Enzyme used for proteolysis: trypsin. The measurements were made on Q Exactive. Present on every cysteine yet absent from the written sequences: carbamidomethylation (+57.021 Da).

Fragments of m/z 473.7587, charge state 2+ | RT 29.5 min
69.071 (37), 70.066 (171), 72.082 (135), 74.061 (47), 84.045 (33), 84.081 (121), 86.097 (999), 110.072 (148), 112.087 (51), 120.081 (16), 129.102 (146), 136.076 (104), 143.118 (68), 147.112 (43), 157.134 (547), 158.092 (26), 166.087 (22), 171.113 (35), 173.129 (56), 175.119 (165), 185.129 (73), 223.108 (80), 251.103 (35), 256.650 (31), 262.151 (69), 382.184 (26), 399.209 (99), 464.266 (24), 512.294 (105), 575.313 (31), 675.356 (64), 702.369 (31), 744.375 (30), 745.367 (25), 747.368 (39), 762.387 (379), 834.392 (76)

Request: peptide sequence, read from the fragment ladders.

The precursor, m/z 473.7587 with charge state 2+, has neutral mass 945.503 Da.

y ions, from the C-terminus, starting at water plus a proton (19.018):
y1 175.119: +156.101 = R
y2 262.151: +87.032 = S
y3 399.209: +137.058 = H
y4 512.294: +113.085 = L/I
y5 675.356: +163.062 = Y
y6 762.387: +87.031 = S
MH+ - last y ion: 184.12 = a mass that would fit A + L/I

So far the sequence reads <gap 184.12>SYLHSR, with masses in place of the unread parts. Leu and Ile weigh the same, so both are written L.

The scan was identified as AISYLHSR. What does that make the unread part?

184.12 = AI (calculated 184.121)
Total: 945.503 Da calculated, 945.503 Da from the precursor.

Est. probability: 0.99
What each peak is:
  86.097 imm. L/I
  110.072 imm. H
  112.087 imm. R-NH3
  136.076 imm. Y
  157.134 a2
  158.092 y1-NH3
  175.119 y1
  185.129 b2
  223.108 int SY-CO
  251.103 int SY
  256.650 y4(2+)
  262.151 y2
  382.184 y3-NH3
  399.209 y3
  512.294 y4
  675.356 y5
  744.375 y6-H2O
  745.367 y6-NH3
  762.387 y6